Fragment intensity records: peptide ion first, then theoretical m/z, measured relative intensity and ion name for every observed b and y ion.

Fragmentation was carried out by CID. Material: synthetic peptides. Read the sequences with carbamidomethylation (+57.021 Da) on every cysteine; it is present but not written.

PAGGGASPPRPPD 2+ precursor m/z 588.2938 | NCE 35
169.097  1 (b2); 226.119  4 (b3); 231.098  7 (y2); 283.140  4 (b4); 328.150  15 (y3); 339.682  2 (y6(2+));
340.162  3 (b5); 383.198  8 (y7(2+)); 411.199  22 (b6); 418.717  1 (y8(2+)); 424.722  2 (b10(2+)); 447.227  1 (y9(2+));
473.249  12 (b11(2+)); 475.738  1 (y10(2+)); 484.251  6 (y4); 498.231  30 (b7); 504.249  5 (y11(2+)); 521.775  60 (b12(2+));
539.767  10 (y12(2+)); 581.304  12 (y5); 595.283  2 (b8); 678.357  100 (y6); 692.336  2 (b9); 765.389  50 (y7);
836.426  8 (y8); 848.437  20 (b10); 893.448  7 (y9); 945.490  2 (b11); 950.469  4 (y10); 1007.490  18 (y11);
1042.543  3 (b12); 1078.528  4 (y12)

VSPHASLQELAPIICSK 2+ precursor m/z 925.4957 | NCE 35
394.175  10 (y3); 421.219  3 (b4); 492.257  5 (b5); 507.260  8 (y4); 579.289  3 (b6); 615.828  2 (b12(2+));
636.355  1 (y11(2+)); 672.370  1 (b13(2+)); 692.373  6 (b7); 717.396  55 (y6); 728.912  2 (b14(2+)); 783.919  11 (y14(2+));
788.433  29 (y7); 808.927  2 (b15(2+)); 820.431  22 (b8); 832.445  100 (y15(2+)); 875.961  7 (y16(2+)); 901.518  15 (y8);
949.474  14 (b9); 1030.560  13 (y9); 1062.558  24 (b10); 1133.595  47 (b11); 1158.619  16 (y10); 1230.648  1 (b12);
1271.703  9 (y11); 1343.732  8 (b13); 1358.735  22 (y12); 1429.772  14 (y13); 1456.816  10 (b14); 1566.831  3 (y14)

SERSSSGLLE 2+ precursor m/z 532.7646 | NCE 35
217.082  2 (b2); 261.145  37 (y2); 373.183  5 (b3); 374.229  2 (y3); 402.696  13 (b8(2+)); 424.727  2 (y8(2+));
431.250  3 (y4); 459.238  100 (b9(2+)); 489.249  4 (y9(2+)); 518.282  10 (y5); 547.247  4 (b5); 605.314  1 (y6);
634.279  6 (b6); 691.301  4 (b7); 692.346  3 (y7); 804.385  84 (b8); 848.447  4 (y8); 917.469  58 (b9)

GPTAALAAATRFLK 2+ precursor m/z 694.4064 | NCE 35
256.129  5 (b3); 260.197  6 (y2); 327.166  6 (b4); 398.203  11 (b5); 407.265  11 (y3); 439.266  3 (y8(2+));
491.277  13 (b11(2+)); 495.808  5 (y9(2+)); 511.287  15 (b6); 531.327  8 (y10(2+)); 563.366  16 (y4); 564.812  33 (b12(2+));
566.846  16 (y11(2+)); 582.325  22 (b7); 617.369  8 (y12(2+)); 621.354  12 (b13(2+)); 653.362  17 (b8); 664.414  39 (y5);
665.896  37 (y13(2+)); 724.399  9 (b9); 735.451  57 (y6); 806.488  92 (y7); 825.446  4 (b10); 877.525  100 (y8);
981.548  24 (b11); 990.609  51 (y9); 1061.647  26 (y10); 1128.616  33 (b12); 1132.684  6 (y11); 1233.731  4 (y12);
1241.700  49 (b13)

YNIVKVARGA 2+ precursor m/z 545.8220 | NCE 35
278.114  84 (b2); 301.193  6 (y6(2+)); 303.178  7 (y3); 350.727  3 (y7(2+)); 374.215  29 (y4); 391.198  52 (b3);
407.269  19 (y8(2+)); 464.290  34 (y9(2+)); 472.787  20 (b8(2+)); 473.283  86 (y5); 490.266  15 (b4); 501.298  5 (b9(2+));
601.378  99 (y6); 618.361  2 (b5); 700.446  100 (y7); 717.429  12 (b6); 788.466  3 (b7); 813.531  27 (y8);
927.573  3 (y9)

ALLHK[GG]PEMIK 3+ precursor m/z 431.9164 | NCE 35
147.113  1 (y1); 185.128  8 (b2); 260.197  1 (y2); 309.170  4 (y5(2+)); 339.208  4 (b5(2+)); 387.735  1 (b6(2+));
391.237  2 (y3); 452.256  2 (b7(2+)); 498.768  10 (y7(2+)); 517.776  2 (b8(2+)); 520.280  1 (y4); 555.310  100 (y8(2+));
574.318  2 (b9(2+)); 611.852  10 (y9(2+)); 617.333  6 (y5); 677.409  1 (b5); 859.471  2 (y6)

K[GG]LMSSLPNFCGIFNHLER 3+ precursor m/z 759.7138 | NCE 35
304.162  2 (y2); 334.677  1 (y5(2+)); 356.229  10 (b2); 408.212  2 (y6(2+)); 417.246  3 (y3); 464.754  1 (y7(2+));
487.270  14 (b3); 493.260  3 (b8(2+)); 554.305  5 (y4); 566.795  2 (b9(2+)); 573.280  5 (y9(2+)); 574.302  5 (b4);
646.810  6 (b10(2+)); 661.334  5 (b5); 668.347  7 (y5); 675.321  2 (b11(2+)); 703.835  2 (y11(2+)); 731.863  5 (b12(2+));
752.362  19 (y12(2+)); 774.418  11 (b6); 808.904  11 (y13(2+)); 815.416  16 (y6); 852.420  14 (y14(2+)); 871.471  1 (b7);
895.936  46 (y15(2+)); 928.500  2 (y7); 930.948  3 (b15(2+)); 961.456  100 (y16(2+)); 985.521  12 (y8); 987.490  3 (b16(2+));
1017.998  4 (y17(2+)); 1052.011  4 (b17(2+)); 1132.582  1 (b9); 1145.552  6 (y9); 1292.613  2 (b10); 1503.716  3 (y12)

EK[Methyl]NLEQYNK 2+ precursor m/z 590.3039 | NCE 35
261.156  13 (y2); 272.160  4 (b2); 341.164  1 (y5(2+)); 378.698  3 (b6(2+)); 386.203  5 (b3); 424.219  18 (y3);
454.727  2 (y7(2+)); 460.230  1 (b7(2+)); 499.287  20 (b4); 517.251  16 (b8(2+)); 525.783  100 (y8(2+)); 552.278  41 (y4);
628.330  38 (b5); 681.320  16 (y5); 756.389  19 (b6); 794.404  15 (y6); 908.447  38 (y7); 919.452  19 (b7);
1033.495  31 (b8); 1050.558  3 (y8)

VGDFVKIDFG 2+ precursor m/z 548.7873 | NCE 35
157.097  2 (b2); 223.108  27 (y2); 272.124  25 (b3); 338.135  7 (y3); 413.229  3 (y7(2+)); 419.193  41 (b4);
437.737  7 (b8(2+)); 451.219  9 (y4); 470.742  10 (y8(2+)); 499.253  10 (y9(2+)); 511.271  32 (b9(2+)); 518.261  82 (b5);
579.314  100 (y5); 646.356  11 (b6); 678.382  85 (y6); 759.440  23 (b7); 825.451  35 (y7); 874.467  75 (b8);
940.477  37 (y8); 997.499  28 (y9); 1021.535  2 (b9)

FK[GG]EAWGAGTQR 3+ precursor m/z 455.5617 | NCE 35
175.119  4 (y1); 231.127  5 (y4(2+)); 266.646  9 (y5(2+)); 295.156  27 (y6(2+)); 303.178  8 (y2); 388.196  6 (y7(2+));
388.690  100 (b5(2+)); 390.214  12 (b2); 404.225  21 (y3); 417.201  54 (b6(2+)); 423.714  3 (y8(2+)); 452.719  2 (b7(2+));
461.247  44 (y4); 481.230  21 (b8(2+)); 488.236  3 (y9(2+)); 519.256  4 (b3); 531.754  3 (b9(2+)); 532.284  19 (y5);
589.305  33 (y6); 590.293  27 (b4); 595.783  3 (b10(2+)); 609.305  3 (y10(2+)); 775.385  2 (y7); 776.373  39 (b5);
833.394  19 (b6); 904.431  4 (b7)